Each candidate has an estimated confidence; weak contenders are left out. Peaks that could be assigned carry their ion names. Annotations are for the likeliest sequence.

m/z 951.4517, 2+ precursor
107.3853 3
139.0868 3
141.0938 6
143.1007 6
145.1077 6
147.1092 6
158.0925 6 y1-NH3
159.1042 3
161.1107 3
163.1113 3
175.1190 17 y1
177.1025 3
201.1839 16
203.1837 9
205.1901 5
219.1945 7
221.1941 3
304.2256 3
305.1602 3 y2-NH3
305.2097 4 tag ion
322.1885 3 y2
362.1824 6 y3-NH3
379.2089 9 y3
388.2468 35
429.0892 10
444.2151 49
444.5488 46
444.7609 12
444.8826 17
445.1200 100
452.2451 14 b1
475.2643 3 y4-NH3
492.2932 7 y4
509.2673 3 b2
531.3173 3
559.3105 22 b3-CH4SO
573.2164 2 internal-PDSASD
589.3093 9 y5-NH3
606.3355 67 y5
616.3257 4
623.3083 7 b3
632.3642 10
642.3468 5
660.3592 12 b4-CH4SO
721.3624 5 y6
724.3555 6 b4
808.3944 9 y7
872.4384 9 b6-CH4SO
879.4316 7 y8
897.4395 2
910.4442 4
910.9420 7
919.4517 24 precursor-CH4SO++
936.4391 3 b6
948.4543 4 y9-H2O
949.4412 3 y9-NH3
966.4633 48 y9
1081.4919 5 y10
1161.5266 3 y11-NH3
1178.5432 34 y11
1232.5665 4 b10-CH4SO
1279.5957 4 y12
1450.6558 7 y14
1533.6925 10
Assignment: (itraq8)-M(ox)GNTPDSASDNLGFR (almost certain)
Calculated monoisotopic mass: 1900.8892 Da; Precursor mass error: -0.2 ppm; Source protein: Inactive C-alpha-formylglycine-generating enzyme 2 (Sumf2, A6J0P7); Location: 281-295; Neutral mass: 1900.889 Da; Residues the ladder does not order: none

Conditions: This sample is of Rattus rattus origin. Sample conditions: material: INS-1E insulinoma cells; strain: INS-1E. The peptides result from digestion with trypsin. The mass spectrometer used was LTQ Orbitrap Velos, with HCD as the fragmentation method.